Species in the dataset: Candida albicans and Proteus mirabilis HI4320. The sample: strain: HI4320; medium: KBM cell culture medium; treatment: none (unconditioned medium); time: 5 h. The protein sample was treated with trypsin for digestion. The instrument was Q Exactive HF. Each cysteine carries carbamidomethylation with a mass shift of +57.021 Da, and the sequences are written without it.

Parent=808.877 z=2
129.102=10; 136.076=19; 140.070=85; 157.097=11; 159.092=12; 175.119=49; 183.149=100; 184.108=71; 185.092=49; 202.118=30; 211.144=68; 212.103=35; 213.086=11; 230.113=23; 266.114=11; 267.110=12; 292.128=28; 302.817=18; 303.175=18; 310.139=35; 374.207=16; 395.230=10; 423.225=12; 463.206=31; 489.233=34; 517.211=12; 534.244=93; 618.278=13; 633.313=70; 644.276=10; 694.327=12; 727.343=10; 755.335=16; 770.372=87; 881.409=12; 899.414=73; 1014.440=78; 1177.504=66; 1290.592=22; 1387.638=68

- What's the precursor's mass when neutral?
  It is 1615.739 Da, since (m/z − 1.00728) × 2 gives that value.

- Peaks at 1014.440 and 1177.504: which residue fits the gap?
  The peaks are 163.064 apart, matching tyrosine (Y) with residue mass 163.063.

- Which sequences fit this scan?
  QTPLYDEHVACGAR (prob. 0.99)

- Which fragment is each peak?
  * 136.076 = Y immonium
* 175.119 = y1
* 183.149 = int. PL-CO
* 202.118 = a2
* 211.144 = int. PL
* 212.103 = b2-H2O
* 213.086 = b2-NH3
* 230.113 = b2
* 267.110 = int. EH
* 303.175 = y3
* 310.139 = b3-NH3
* 374.207 = int. PLY
* 423.225 = b4-NH3
* 463.206 = y4
* 489.233 = int. PLYD
* 534.244 = y5
* 618.278 = int. PLYDE
* 633.313 = y6
* 694.327 = y12 2+
* 755.335 = int. PLYDEH
* 770.372 = y7
* 881.409 = y8-H2O
* 899.414 = y8
* 1014.440 = y9
* 1177.504 = y10
* 1290.592 = y11
* 1387.638 = y12

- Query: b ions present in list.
  b2.

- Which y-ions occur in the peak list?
  y1, y3, y4, y5, y6, y7, y8, y9, y10, y11 and y12.

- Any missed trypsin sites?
  No missed cleavages.

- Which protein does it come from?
  Aminomethyltransferase (gcvT, B4F0N9, Proteus mirabilis), residues 4 to 17.